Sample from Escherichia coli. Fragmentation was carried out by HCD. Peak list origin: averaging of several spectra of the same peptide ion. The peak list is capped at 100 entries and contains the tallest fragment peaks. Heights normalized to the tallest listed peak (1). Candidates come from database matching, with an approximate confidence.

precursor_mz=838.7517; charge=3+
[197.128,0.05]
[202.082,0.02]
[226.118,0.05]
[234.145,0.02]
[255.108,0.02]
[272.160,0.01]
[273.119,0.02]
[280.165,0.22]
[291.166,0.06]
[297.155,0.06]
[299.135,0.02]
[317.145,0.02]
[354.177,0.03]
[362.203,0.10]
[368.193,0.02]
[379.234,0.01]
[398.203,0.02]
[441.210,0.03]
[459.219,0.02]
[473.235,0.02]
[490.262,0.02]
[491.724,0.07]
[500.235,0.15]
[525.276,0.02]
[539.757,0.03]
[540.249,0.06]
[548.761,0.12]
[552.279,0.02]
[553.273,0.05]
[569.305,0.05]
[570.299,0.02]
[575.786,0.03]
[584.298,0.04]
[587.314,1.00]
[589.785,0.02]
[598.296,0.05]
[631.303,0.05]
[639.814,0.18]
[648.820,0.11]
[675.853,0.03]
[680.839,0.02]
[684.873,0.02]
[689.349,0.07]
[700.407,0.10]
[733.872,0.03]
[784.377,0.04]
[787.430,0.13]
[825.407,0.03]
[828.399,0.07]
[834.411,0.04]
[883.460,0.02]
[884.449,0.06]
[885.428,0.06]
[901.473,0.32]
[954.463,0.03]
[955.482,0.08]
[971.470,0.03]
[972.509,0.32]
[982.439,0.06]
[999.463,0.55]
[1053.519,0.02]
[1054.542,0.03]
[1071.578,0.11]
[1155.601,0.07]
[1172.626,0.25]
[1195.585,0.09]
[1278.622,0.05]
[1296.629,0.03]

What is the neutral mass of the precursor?
Result 2513.233 Da; calc: (m/z − 1.00728) × 3.

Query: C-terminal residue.
K (lysine).

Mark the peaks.
197.128 -> internal PV; 202.082 -> internal NS; 226.118 -> internal PQ; 234.145 -> y2; 255.108 -> internal ANS-H2O; 272.160 -> internal TVA; 273.119 -> internal ANS; 291.166 -> y3; 297.155 -> internal PQA; 299.135 -> b3-CH4SO; 317.145 -> internal SQT; 354.177 -> internal PQAG; 362.203 -> y4; 368.193 -> internal GNPV; 441.210 -> internal PQAGS; 473.235 -> y5-NH3; 490.262 -> y5; 569.305 -> y6-H2O; 570.299 -> y6-H2O isotope; 587.314 -> y6; 684.873 -> y14++; 787.430 -> y8; 883.460 -> y9-H2O; 884.449 -> y9-NH3; 901.473 -> y9; 955.482 -> y10-NH3; 972.509 -> y10; 1054.542 -> y11-NH3; 1071.578 -> y11; 1155.601 -> y12-NH3; 1172.626 -> y12; 1278.622 -> b12-CH4SO

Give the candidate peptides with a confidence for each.
M[Oxidation]SQTVHFQGNPVTVANSIPQAGSK (confidence 0.99)

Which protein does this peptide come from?
Thiol peroxidase (tpx, P0A862), residues 1 to 24.

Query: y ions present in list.
y2, y3, y4, y5, y6, y8, y9, y10, y11, y12 and y14.